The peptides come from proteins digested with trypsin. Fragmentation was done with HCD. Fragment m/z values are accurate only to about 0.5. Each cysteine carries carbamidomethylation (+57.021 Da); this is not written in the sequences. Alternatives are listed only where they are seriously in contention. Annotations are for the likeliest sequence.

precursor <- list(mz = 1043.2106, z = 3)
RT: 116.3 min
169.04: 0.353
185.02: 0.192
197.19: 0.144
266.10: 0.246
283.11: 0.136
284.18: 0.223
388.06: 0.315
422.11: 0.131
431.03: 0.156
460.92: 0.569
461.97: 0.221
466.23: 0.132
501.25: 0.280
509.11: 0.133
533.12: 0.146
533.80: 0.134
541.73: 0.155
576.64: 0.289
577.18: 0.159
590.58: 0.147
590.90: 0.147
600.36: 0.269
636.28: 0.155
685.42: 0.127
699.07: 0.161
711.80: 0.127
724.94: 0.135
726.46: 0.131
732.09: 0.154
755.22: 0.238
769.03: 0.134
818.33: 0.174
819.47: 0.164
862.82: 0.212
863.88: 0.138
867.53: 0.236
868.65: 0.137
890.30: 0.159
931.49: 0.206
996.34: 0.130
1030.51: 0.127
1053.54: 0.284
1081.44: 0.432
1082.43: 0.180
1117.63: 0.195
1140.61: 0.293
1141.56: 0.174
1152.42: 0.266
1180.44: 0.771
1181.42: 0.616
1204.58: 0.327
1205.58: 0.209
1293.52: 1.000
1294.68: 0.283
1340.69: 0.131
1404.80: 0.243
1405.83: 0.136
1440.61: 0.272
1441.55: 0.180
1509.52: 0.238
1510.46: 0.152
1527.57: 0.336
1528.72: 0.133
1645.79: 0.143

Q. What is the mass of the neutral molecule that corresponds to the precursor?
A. 3126.610 Da, which is the difference m/z − 1.00728 multiplied by 3.

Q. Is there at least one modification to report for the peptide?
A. Yes, it is modified: oxidation on M24.

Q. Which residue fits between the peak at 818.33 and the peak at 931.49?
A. The interval measures 113.16 and matches leucine or isoleucine (L/I), residue mass 113.08.

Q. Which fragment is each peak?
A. 185.02 b2 | 388.06 y4 | 466.23 y9++ | 501.25 y5 | 590.90 b11++ | 600.36 y6 | 818.33 y8 | 862.82 b16++ | 931.49 y9 | 1030.51 y10 | 1081.44 b10 or y21++ | 1117.63 y11 | 1152.42 a11 | 1180.44 b11 | 1181.42 b11 isotope | 1204.58 y12 | 1205.58 y12 isotope | 1293.52 b12 | 1294.68 b12 isotope | 1404.80 y14 | 1405.83 y14 isotope | 1440.61 b13 | 1441.55 b13 isotope | 1509.52 b14-H2O | 1510.46 b14-H2O isotope | 1527.57 b14

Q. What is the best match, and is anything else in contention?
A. ALCEDHPSGNVIFSPVSLSSVLAM[+15.9949]VLLGAK
Conf.: confident

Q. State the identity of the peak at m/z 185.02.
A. The ion observed at m/z 185.02 is b2. It represents the first 2 residues (AL), charge 1+.

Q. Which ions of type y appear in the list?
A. y4, y5, y6, y8, y9, y10, y11, y12 and y14.

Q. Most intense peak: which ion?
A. The ion b12 accounts for m/z 1293.52: the first 12 residues (ALCEDHPSGNVI), charge 1+.

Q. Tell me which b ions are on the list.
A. b2, b11, b12, b13, b14 and b16.